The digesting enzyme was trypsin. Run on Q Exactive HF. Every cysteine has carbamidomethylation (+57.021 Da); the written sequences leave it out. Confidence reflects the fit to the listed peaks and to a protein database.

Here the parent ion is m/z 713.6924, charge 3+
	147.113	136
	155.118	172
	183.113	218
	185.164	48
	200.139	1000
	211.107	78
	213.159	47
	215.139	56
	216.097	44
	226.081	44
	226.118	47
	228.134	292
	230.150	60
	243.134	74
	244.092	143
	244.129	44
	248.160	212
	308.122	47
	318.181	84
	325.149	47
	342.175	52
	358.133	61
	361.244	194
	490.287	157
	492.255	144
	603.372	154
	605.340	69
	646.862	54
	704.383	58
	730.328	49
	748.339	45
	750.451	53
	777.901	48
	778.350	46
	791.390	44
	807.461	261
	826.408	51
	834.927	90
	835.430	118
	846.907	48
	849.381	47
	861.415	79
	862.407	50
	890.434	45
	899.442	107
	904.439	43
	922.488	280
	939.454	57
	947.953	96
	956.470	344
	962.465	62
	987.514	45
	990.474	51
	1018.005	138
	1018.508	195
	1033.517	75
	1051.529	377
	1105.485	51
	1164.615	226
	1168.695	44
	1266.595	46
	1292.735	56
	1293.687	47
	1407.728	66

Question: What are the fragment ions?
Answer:
147.113  y1
248.160  y2
361.244  y3
490.287  y4
603.372  y5
807.461  y7
922.488  y8
1051.529  y9
1164.615  y10
646.862  y11++
1407.728  y12
777.901  y13++
834.927  y14++
899.442  y15++
956.470  y16++
228.134  b2
342.175  b3
230.150  y2-H2O
1033.517  y9-H2O
826.408  y14-NH3++
890.434  y15-H2O++
947.953  y16-NH3++
211.107  b2-NH3
325.149  b3-NH3
200.139  a2
215.139  internal LT
216.097  internal NE-CO
226.081  internal NE-H2O
243.134  internal IE
244.092  internal NE
244.129  internal DK
318.181  internal GFL
358.133  internal NEN
835.430  y14++ M+1

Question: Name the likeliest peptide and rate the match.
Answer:
#1 NLNENFDKIEDGFLELTK 0.99

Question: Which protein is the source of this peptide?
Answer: Uncharacterized protein (BATR1942_03655, A0ABM5LV06), residues 20 to 37.

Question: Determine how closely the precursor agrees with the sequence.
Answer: Error +1.0 ppm vs. calculated m/z 713.6917.

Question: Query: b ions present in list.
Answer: b2 and b3.

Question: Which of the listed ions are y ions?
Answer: y1, y2, y3, y4, y5, y7, y8, y9, y10, y11, y12, y13, y14, y15 and y16.